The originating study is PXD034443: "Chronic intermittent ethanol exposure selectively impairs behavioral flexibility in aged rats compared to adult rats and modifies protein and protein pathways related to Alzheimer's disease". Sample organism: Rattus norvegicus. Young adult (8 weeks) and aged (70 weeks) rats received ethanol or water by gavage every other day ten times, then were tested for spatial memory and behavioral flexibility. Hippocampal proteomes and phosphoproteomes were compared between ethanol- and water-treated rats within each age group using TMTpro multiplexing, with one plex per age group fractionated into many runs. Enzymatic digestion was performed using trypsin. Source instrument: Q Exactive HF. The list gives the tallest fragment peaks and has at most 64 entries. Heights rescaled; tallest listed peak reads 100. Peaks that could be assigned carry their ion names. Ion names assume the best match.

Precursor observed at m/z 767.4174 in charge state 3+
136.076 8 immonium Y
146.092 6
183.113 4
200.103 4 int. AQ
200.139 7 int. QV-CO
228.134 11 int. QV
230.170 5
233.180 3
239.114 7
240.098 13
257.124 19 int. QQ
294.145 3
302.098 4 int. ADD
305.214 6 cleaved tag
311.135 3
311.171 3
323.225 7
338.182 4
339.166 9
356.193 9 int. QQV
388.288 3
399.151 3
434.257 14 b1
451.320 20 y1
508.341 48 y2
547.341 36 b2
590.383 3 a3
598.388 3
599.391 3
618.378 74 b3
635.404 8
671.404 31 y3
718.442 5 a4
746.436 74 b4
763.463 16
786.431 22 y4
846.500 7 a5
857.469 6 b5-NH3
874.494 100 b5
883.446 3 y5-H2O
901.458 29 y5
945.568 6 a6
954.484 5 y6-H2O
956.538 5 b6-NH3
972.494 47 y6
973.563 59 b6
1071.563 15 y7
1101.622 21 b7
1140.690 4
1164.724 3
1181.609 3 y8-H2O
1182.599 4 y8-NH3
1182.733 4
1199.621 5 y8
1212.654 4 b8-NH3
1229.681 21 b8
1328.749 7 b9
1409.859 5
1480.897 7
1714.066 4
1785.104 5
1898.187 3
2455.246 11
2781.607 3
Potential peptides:
* [TMTpro]-ELAQQVQQVADDYGK[TMTpro] 99%
Modified residues: a TMTpro tag on the N-terminus and a TMTpro tag on K15
Elemental formula: C88[13C]14H164N22[15N]4O33
Matched intensity: 83%
Bond coverage: 14 of 14
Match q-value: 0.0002
Taxon: Rattus norvegicus